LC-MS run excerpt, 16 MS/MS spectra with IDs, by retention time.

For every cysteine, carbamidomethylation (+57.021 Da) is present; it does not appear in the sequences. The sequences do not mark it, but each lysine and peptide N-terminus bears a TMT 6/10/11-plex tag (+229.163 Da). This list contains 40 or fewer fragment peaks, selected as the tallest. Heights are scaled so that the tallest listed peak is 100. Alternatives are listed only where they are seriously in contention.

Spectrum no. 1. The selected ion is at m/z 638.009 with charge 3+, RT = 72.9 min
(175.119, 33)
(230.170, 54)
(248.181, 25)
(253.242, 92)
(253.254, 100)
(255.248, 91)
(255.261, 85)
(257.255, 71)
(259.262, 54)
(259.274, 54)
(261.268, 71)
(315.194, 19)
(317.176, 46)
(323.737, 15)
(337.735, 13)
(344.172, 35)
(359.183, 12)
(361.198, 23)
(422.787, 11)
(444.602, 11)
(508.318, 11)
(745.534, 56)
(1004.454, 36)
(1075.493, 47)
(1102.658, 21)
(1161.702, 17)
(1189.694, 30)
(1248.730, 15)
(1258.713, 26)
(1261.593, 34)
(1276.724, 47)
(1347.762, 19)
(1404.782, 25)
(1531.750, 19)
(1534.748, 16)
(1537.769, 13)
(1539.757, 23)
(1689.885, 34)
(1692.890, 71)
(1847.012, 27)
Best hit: KSVAGGGSSSAGM[Oxidation]WR
Confidence in the match: probable
Mods: oxidation on M13
Calculated monoisotopic mass: 1911.0038 Da
Bonds covered: 10 of 14
Peak identities: {"175.12": "y1", "361.20": "y2", "337.74": "b2++", "422.79": "b4++", "508.32": "b7++", "1102.66": "b8", "1189.69": "b9", "1276.72": "b10", "1347.76": "b11", "1404.78": "b12", "344.17": "y2-NH3", "1004.45": "y11-CH4SO", "1075.49": "y12-CH4SO", "1261.59": "y14-CH4SO", "1258.71": "b10-H2O", "745.53": "a3", "1161.70": "a9", "1248.73": "a10", "230.17": "tag ion"}

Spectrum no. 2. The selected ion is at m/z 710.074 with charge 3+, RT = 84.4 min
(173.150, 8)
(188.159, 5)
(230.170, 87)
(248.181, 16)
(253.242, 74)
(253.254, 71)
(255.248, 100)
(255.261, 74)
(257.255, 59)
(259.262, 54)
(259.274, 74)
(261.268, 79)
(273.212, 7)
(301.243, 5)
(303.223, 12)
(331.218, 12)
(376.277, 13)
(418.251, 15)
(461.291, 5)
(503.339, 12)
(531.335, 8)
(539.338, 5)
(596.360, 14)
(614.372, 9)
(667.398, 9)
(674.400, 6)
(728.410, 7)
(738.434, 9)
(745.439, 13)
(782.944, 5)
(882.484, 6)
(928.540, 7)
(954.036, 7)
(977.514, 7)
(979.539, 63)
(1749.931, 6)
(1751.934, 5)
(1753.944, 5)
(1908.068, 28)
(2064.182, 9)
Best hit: TSLM[Oxidation]NKPGSAAGYK
Confidence in the match: probable
Mods: oxidation on M4
Calculated monoisotopic mass: 2127.1967 Da
Bonds covered: 10 of 13
Peak identities: {"376.28": "y1", "539.34": "y2", "596.36": "y3", "667.40": "y4", "738.43": "y5", "882.48": "y7", "979.54": "y8", "331.22": "b1", "418.25": "b2", "531.34": "b3", "614.37": "b4-CH4SO", "728.41": "b5-CH4SO", "303.22": "a1", "503.34": "a3", "230.17": "tag ion"}

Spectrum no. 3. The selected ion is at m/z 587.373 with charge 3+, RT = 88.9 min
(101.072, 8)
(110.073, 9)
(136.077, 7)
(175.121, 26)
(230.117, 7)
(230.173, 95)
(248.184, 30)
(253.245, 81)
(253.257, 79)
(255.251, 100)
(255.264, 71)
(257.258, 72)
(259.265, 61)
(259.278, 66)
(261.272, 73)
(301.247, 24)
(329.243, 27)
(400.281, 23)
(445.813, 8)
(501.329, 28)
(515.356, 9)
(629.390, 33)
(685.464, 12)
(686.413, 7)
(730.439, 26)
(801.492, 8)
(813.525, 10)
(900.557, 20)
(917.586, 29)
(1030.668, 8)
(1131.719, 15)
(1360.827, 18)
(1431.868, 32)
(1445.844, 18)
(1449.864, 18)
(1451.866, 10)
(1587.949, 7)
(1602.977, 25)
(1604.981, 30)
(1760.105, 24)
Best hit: VATQTISQGLKR
Confidence in the match: probable
Mods: only the fixed ones
Calculated monoisotopic mass: 1759.0722 Da
Bonds covered: 7 of 11
Peak identities: {"175.12": "y1", "917.59": "y6", "1030.67": "y7", "1131.72": "y8", "1360.83": "y10", "1431.87": "y11", "329.24": "b1", "400.28": "b2", "501.33": "b3", "629.39": "b4", "730.44": "b5", "515.36": "y2-NH3", "685.46": "y4-NH3", "813.53": "y5-NH3", "900.56": "y6-NH3", "301.25": "a1", "1760.11": "parent", "101.07": "Q immonium", "230.17": "tag ion"}

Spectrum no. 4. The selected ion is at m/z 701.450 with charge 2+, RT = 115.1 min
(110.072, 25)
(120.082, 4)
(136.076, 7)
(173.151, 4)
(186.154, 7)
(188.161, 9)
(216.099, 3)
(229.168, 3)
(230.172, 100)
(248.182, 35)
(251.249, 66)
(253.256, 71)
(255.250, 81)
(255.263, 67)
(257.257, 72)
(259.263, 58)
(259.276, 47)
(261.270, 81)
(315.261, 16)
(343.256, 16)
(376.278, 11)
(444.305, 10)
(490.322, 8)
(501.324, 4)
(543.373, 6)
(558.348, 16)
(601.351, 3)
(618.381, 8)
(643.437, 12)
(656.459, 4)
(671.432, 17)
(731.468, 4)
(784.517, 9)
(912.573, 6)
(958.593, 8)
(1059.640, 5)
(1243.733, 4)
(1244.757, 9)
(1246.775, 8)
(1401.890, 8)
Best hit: LTGGLLQNK
Confidence in the match: secure
Mods: only the fixed ones
Calculated monoisotopic mass: 1400.8757 Da
Bonds covered: 8 of 8
Peak identities: {"376.28": "y1", "490.32": "y2", "618.38": "y3", "731.47": "y4", "958.59": "y7", "1059.64": "y8", "343.26": "b1", "444.31": "b2", "501.32": "b3", "558.35": "b4", "671.43": "b5", "784.52": "b6", "912.57": "b7", "601.35": "y3-NH3", "315.26": "a1", "643.44": "a5", "1401.89": "parent", "230.17": "tag ion"}

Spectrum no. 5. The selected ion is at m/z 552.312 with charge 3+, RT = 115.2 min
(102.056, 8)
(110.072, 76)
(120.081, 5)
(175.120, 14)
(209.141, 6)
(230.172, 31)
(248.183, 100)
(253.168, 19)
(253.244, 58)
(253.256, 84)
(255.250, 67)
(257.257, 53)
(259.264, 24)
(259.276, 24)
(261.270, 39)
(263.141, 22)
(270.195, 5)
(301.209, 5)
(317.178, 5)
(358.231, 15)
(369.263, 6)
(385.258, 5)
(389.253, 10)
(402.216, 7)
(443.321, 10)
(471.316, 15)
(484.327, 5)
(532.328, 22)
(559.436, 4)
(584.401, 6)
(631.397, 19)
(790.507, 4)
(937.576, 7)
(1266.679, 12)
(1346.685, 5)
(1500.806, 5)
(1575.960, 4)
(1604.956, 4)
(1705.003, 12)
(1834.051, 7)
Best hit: KACFWDLTR
Confidence in the match: probable
Mods: only the fixed ones
Calculated monoisotopic mass: 1653.9067 Da
Bonds covered: 2 of 8
Peak identities: {"175.12": "y1", "389.25": "y3", "1266.68": "b6", "559.44": "a1", "790.51": "a3", "120.08": "F immonium", "230.17": "tag ion"}

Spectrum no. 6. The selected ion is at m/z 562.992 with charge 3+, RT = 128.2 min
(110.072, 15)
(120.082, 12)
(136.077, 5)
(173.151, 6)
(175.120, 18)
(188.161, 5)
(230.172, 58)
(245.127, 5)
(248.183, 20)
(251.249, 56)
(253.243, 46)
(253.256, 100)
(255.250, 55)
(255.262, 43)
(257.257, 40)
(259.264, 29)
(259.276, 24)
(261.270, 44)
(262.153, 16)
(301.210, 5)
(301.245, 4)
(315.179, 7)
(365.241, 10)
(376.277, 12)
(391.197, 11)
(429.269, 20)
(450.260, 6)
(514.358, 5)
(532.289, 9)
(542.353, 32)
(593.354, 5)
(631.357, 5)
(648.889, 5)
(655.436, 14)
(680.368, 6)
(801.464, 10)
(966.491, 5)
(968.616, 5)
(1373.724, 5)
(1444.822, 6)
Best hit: AGALLACGIVNSGVR
Confidence in the match: probable
Mods: only the fixed ones
Calculated monoisotopic mass: 1685.9450 Da
Bonds covered: 8 of 14
Peak identities: {"175.12": "y1", "532.29": "y5", "631.36": "y6", "801.46": "y8", "301.21": "b1", "429.27": "b3", "542.35": "b4", "655.44": "b5", "514.36": "a4", "230.17": "tag ion"}

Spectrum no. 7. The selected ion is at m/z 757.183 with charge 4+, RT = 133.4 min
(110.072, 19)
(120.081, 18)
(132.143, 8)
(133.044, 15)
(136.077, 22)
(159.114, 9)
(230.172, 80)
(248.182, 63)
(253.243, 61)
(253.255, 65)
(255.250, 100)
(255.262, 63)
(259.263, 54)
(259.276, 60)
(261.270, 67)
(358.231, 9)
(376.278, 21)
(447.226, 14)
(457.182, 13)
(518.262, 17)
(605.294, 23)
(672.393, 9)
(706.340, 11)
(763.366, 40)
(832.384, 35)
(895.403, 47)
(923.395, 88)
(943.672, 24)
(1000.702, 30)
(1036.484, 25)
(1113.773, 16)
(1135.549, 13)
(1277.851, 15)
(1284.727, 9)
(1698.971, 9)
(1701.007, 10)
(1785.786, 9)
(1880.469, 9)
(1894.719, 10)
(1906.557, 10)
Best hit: GCASTGCIVSVNNSLYLGPIKK
Confidence in the match: secure
Mods: only the fixed ones
Calculated monoisotopic mass: 3024.6709 Da
Bonds covered: 12 of 21
Peak identities: {"376.28": "y1", "943.67": "y4", "1000.70": "y5", "1113.77": "y6", "447.23": "b2", "518.26": "b3", "605.29": "b4", "706.34": "b5", "763.37": "b6", "923.40": "b7", "1036.48": "b8", "1135.55": "b9", "895.40": "a7", "133.04": "C(cam) immonium", "136.08": "Y immonium", "230.17": "tag ion"}

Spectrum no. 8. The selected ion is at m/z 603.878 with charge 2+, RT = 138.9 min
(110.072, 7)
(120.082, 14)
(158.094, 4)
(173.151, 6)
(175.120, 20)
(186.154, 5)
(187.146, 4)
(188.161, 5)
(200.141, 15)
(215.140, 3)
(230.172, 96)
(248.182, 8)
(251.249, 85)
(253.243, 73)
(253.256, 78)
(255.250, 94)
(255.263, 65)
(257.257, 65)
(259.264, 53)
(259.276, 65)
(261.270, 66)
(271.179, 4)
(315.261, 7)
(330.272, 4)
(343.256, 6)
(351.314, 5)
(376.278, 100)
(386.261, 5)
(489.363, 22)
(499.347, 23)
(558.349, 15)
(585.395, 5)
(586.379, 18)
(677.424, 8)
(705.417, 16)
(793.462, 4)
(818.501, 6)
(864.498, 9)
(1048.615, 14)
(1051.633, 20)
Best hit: LAGSFLTLR
Confidence in the match: probable
Mods: only the fixed ones
Calculated monoisotopic mass: 1205.7335 Da
Bonds covered: 6 of 8
Peak identities: {"175.12": "y1", "793.46": "y7", "864.50": "y8", "343.26": "b1", "558.35": "b4", "705.42": "b5", "818.50": "b6", "158.09": "y1-NH3", "271.18": "y2-NH3", "315.26": "a1", "677.42": "a5", "120.08": "F immonium", "230.17": "tag ion"}

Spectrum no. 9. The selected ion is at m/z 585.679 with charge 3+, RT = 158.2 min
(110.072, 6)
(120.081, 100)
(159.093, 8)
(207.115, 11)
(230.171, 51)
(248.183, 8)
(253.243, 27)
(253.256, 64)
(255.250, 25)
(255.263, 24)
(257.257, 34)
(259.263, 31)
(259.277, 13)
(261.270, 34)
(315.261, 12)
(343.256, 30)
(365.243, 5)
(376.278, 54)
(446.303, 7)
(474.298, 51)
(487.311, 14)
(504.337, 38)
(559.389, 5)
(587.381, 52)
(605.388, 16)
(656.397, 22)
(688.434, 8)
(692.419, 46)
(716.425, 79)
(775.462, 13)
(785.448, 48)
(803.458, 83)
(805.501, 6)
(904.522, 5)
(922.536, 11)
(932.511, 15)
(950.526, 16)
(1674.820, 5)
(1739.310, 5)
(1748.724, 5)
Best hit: IMLESFISTQK
Confidence in the match: secure
Mods: only the fixed ones
Calculated monoisotopic mass: 1754.0054 Da
Bonds covered: 10 of 10
Peak identities: {"376.28": "y1", "504.34": "y2", "605.39": "y3", "692.42": "y4", "805.50": "y5", "343.26": "b1", "474.30": "b2", "587.38": "b3", "716.43": "b4", "803.46": "b5", "950.53": "b6", "487.31": "y2-NH3", "785.45": "b5-H2O", "932.51": "b6-H2O", "315.26": "a1", "446.30": "a2", "559.39": "a3", "688.43": "a4", "775.46": "a5", "922.54": "a6", "120.08": "F immonium", "230.17": "tag ion"}

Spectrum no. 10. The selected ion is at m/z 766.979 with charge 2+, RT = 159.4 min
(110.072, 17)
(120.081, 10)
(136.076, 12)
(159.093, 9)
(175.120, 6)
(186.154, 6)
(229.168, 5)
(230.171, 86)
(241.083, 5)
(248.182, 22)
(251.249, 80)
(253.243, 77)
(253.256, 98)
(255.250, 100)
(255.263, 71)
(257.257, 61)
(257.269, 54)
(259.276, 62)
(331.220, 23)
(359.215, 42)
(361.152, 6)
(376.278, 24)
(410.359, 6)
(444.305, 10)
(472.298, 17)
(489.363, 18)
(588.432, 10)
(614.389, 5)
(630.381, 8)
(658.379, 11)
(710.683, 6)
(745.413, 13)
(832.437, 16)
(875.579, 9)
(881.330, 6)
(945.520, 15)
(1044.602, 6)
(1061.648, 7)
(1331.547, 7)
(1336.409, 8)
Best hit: EIWSSLVLK
Confidence in the match: secure
Mods: only the fixed ones
Calculated monoisotopic mass: 1531.9380 Da
Bonds covered: 8 of 8
Peak identities: {"376.28": "y1", "489.36": "y2", "588.43": "y3", "875.58": "y6", "1061.65": "y7", "359.22": "b1", "472.30": "b2", "658.38": "b3", "745.41": "b4", "832.44": "b5", "945.52": "b6", "1044.60": "b7", "331.22": "a1", "444.31": "a2", "630.38": "a3", "361.15": "WSS internal", "159.09": "W immonium", "230.17": "tag ion"}

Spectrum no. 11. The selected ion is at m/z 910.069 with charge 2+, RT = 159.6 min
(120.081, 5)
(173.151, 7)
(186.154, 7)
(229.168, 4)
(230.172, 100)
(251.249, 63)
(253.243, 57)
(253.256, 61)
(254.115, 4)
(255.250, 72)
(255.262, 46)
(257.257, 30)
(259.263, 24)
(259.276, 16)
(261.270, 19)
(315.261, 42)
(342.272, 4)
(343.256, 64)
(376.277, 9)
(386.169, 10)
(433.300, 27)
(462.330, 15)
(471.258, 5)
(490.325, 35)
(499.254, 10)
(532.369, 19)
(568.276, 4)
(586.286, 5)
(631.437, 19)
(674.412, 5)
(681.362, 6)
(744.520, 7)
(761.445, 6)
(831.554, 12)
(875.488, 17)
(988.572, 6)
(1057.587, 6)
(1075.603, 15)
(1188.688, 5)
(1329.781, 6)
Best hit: LFPSSNLSIVVGK
Confidence in the match: secure
Mods: only the fixed ones
Calculated monoisotopic mass: 1818.1021 Da
Bonds covered: 11 of 12
Peak identities: {"376.28": "y1", "433.30": "y2", "532.37": "y3", "631.44": "y4", "744.52": "y5", "831.55": "y6", "343.26": "b1", "490.33": "b2", "674.41": "b4", "761.45": "b5", "875.49": "b6", "988.57": "b7", "1075.60": "b8", "1188.69": "b9", "1057.59": "b8-H2O", "315.26": "a1", "462.33": "a2", "386.17": "PSSN internal", "499.25": "PSSNL internal", "586.29": "PSSNLS internal", "120.08": "F immonium", "230.17": "tag ion"}

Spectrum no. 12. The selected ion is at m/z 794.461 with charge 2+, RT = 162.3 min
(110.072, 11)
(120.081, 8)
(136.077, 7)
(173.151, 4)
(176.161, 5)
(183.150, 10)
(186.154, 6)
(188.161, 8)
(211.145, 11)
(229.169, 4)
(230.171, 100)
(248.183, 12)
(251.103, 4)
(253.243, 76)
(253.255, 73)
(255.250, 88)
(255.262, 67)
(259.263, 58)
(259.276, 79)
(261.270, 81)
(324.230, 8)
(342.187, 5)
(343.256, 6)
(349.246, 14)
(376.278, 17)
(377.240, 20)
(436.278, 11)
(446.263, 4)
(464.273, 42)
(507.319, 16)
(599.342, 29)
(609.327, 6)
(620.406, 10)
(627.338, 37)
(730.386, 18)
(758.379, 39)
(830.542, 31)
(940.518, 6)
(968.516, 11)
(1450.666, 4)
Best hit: FSYMPIIMK
Confidence in the match: secure
Mods: only the fixed ones
Calculated monoisotopic mass: 1586.8970 Da
Bonds covered: 7 of 8
Peak identities: {"376.28": "y1", "507.32": "y2", "620.41": "y3", "830.54": "y5", "377.24": "b1", "464.27": "b2", "627.34": "b3", "758.38": "b4", "968.52": "b6", "446.26": "b2-H2O", "609.33": "b3-H2O", "349.25": "a1", "436.28": "a2", "599.34": "a3", "730.39": "a4", "940.52": "a6", "324.23": "PII internal", "342.19": "MPI internal", "120.08": "F immonium", "136.08": "Y immonium", "230.17": "tag ion"}

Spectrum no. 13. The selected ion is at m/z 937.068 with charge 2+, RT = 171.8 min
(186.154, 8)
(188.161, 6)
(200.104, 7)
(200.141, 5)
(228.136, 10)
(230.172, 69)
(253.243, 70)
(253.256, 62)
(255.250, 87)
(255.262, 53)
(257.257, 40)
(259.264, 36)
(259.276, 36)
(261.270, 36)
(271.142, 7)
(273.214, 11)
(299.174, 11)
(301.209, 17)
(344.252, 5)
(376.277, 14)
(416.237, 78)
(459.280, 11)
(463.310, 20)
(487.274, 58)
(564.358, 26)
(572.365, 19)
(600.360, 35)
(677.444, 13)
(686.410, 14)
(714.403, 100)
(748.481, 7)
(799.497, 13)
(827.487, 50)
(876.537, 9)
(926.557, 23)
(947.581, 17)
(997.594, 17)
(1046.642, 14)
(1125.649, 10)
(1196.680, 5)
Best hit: ADAINIVAQAITSK
Confidence in the match: secure
Mods: only the fixed ones
Calculated monoisotopic mass: 1872.1086 Da
Bonds covered: 13 of 13
Peak identities: {"376.28": "y1", "463.31": "y2", "564.36": "y3", "677.44": "y4", "748.48": "y5", "876.54": "y6", "947.58": "y7", "1046.64": "y8", "301.21": "b1", "416.24": "b2", "487.27": "b3", "600.36": "b4", "714.40": "b5", "827.49": "b6", "926.56": "b7", "997.59": "b8", "1125.65": "b9", "1196.68": "b10", "273.21": "a1", "459.28": "a3", "572.37": "a4", "686.41": "a5", "799.50": "a6", "200.10": "AQ internal", "200.14": "IN-CO internal", "228.14": "IN internal", "271.14": "AQA internal", "299.17": "AIN internal", "230.17": "tag ion"}

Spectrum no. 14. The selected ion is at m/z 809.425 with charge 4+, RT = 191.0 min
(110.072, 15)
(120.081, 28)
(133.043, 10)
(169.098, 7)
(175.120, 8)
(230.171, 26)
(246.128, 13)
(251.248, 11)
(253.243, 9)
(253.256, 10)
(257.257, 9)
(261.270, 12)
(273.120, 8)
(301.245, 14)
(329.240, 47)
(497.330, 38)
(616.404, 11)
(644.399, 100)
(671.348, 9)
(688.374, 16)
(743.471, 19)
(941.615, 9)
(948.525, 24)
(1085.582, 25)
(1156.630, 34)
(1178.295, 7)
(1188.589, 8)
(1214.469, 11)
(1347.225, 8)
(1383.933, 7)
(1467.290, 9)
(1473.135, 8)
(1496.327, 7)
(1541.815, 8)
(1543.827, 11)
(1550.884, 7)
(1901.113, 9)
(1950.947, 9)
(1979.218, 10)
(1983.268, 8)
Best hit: VPAFVTAGGDCIFESNAIAHFLGNTQLR
Confidence in the match: probable
Mods: only the fixed ones
Calculated monoisotopic mass: 3233.6495 Da
Bonds covered: 10 of 27
Peak identities: {"175.12": "y1", "688.37": "y6", "948.53": "y8", "1085.58": "y9", "1156.63": "y10", "1541.82": "y14", "329.24": "b1", "497.33": "b3", "644.40": "b4", "743.47": "b5", "671.35": "y6-NH3", "301.25": "a1", "616.40": "a4", "169.10": "PA internal", "273.12": "SNA internal", "110.07": "H immonium", "120.08": "F immonium", "133.04": "C(cam) immonium", "230.17": "tag ion"}

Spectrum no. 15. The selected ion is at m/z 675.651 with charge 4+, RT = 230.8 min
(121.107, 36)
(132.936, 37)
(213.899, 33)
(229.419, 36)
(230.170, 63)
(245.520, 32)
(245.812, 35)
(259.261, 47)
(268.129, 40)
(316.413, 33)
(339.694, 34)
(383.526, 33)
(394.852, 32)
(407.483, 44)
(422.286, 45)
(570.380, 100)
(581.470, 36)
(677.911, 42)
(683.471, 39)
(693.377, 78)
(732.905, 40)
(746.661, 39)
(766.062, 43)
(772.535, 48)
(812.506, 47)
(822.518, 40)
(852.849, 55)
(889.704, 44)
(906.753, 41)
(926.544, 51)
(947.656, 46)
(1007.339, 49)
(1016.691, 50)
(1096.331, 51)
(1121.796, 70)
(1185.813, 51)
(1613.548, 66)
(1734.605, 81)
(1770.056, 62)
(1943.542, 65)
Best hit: VIQIENVPSTLLPIFIDAMK
Confidence in the match: probable
Mods: only the fixed ones
Calculated monoisotopic mass: 2698.5749 Da
Bonds covered: 5 of 19
Peak identities: {"693.38": "y4", "570.38": "b3", "683.47": "b4", "812.51": "b5", "926.54": "b6", "230.17": "tag ion"}

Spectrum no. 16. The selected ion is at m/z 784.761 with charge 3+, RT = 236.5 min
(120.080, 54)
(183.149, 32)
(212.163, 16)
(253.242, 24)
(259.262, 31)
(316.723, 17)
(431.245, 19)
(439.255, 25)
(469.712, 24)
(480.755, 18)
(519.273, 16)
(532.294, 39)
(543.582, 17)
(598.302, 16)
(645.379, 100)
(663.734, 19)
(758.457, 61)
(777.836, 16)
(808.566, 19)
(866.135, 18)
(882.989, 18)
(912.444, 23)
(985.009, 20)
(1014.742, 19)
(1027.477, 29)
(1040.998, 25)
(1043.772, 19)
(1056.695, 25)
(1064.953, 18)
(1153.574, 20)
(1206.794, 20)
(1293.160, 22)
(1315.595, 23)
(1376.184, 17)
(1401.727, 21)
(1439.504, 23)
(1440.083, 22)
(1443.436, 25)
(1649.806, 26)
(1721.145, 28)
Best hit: NSTIIFPLPIDLMQSFMR
Confidence in the match: probable
Mods: only the fixed ones
Calculated monoisotopic mass: 2351.2584 Da
Bonds covered: 6 of 17
Peak identities: {"912.44": "y7", "1027.48": "y8", "431.25": "b2", "532.29": "b3", "645.38": "b4", "758.46": "b5", "439.26": "LPID internal", "120.08": "F immonium"}

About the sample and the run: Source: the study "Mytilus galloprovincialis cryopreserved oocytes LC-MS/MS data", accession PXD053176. The origin of the sample is Mytilus galloprovincialis. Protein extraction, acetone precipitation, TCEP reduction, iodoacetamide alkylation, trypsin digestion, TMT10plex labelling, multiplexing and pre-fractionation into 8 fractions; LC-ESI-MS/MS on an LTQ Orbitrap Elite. The sample: material: oocytes; multiplexed conditions: seawater control, DMSO 1.5 M, ethylene glycol 1.5 M, each cryoprotectant with flash freezing or monitored slow freezing; fraction: 8. Protease used: trypsin. The experiment used LTQ Orbitrap Elite as its mass spectrometer.